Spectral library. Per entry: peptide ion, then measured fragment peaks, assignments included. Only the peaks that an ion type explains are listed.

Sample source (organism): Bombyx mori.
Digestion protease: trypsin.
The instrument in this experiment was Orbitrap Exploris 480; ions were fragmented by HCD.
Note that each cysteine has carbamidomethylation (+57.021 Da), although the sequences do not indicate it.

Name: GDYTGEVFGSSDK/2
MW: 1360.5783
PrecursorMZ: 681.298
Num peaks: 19
145.061 6 a2
147.113 17 y1
173.056 9 b2
262.140 10 y2
286.141 8 internal-GEV
288.119 9 internal-TGE
336.121 14 b3
349.173 17 y3
419.157 8 b4-18
436.206 16 y4
493.226 48 y5
640.295 64 y6
739.364 41 y7
868.406 17 y8
907.416 8 y9-18
925.429 100 y9
1008.468 7 y10-18
1026.476 54 y10
1189.538 6 y11
Posterior probability: 99%